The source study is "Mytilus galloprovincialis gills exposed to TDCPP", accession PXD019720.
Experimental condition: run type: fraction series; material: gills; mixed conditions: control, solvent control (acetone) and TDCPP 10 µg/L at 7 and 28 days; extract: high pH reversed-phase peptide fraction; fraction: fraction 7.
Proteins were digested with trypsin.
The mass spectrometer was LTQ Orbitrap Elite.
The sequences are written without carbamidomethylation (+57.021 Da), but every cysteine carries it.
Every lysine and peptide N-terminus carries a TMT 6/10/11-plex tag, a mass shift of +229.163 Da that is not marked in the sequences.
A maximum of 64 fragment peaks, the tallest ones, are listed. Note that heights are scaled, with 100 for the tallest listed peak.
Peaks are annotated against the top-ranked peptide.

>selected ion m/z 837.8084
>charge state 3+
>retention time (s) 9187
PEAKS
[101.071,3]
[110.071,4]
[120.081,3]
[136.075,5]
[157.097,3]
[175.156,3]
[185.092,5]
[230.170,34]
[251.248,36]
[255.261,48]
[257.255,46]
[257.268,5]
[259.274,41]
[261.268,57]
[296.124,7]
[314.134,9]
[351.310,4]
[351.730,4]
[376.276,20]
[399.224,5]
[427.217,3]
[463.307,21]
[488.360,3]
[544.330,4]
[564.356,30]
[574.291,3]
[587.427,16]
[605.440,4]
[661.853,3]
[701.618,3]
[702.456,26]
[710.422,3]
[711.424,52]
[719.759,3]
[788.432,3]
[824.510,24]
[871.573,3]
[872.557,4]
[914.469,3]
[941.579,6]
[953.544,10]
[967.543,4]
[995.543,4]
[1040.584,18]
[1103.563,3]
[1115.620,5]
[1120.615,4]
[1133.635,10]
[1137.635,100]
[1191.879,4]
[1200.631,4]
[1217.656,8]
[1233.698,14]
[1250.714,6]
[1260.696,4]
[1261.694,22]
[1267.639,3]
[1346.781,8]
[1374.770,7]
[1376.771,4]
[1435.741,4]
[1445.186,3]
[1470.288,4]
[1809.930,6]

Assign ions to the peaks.
376.276 y(1) +K, 463.307 y(2) +S, 564.356 y(3) +T, 711.424 y(4) +F, 824.510 y(5) +L, 953.544 y(6) +E, 1040.584 y(7) +S, 1137.635 y(8) +P, 1250.714 y(9) +L, 587.427 b(1) +K, 702.456 b(2) +N[Deamidated], 351.730 b(2)++, 872.557 b(4) +GL, 1133.635 b(6) +CT, 1261.694 b(7) +Q, 1374.770 b(8) +L, 1120.615 y(8)-NH3, 1233.698 y(9)-NH3, 1115.620 b(6)-H2O, 1346.781 a(8), 157.097 int PS-CO, 185.092 int PS, 296.124 int PSE-H2O, 314.134 int PSE, 427.217 int LPSE, 101.071 immonium Q, 120.081 immonium F, 230.170 whole tag

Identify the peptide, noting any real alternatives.
KN[Deamidated]GLCTQLPSELFTSK
Est. probability: 0.99
Runners-up: nothing close